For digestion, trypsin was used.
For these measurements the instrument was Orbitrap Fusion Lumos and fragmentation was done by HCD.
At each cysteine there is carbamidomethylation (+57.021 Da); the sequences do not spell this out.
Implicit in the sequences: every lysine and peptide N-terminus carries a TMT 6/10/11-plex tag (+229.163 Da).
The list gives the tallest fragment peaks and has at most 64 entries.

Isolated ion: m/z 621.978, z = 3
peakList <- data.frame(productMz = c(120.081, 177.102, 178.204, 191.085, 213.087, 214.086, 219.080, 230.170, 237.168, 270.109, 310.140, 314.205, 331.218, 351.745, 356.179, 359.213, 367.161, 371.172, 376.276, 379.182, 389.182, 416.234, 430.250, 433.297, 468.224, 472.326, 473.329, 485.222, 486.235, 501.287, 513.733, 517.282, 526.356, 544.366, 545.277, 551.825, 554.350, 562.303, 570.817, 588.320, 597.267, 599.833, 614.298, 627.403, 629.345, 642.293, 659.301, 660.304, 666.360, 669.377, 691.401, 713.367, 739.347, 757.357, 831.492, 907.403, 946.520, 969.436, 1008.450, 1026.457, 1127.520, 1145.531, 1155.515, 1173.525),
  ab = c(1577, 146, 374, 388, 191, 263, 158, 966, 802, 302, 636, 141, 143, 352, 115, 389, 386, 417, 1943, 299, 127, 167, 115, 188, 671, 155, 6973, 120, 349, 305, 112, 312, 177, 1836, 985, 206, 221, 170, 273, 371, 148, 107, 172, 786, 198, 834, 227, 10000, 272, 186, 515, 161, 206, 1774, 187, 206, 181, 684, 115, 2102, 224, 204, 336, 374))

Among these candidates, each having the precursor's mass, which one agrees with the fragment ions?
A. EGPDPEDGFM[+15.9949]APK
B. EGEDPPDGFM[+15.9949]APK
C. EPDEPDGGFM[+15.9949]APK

(B)

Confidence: very high
Peak identities: Imm-F (120.081) | M[+15.9949]A-CO internal (191.085) | DP internal (213.087) | M[+15.9949]A internal (219.080) | cleaved tag (230.170) | y2(2+) (237.168) | PDG internal (270.109) | DPP internal (310.140) | a1 (331.218) | b1 (359.213) | PPDG internal (367.161) | y1 (376.276) | b2 (416.234) | y2 (473.329) | a3 (517.282) | y3-H2O (526.356) | y3 (544.366) | b3 (545.277) | y4-CH4SO (627.403) | b4-H2O (642.293) | b4 (660.304) | y4 (691.401) | b5-H2O (739.347) | b5 (757.357) | y6-CH4SO (831.492) | y7-CH4SO (946.520) | b7 (969.436) | b8-H2O (1008.450) | b8 (1026.457) | a9 (1145.531) | b9-H2O (1155.515) | b9 (1173.525)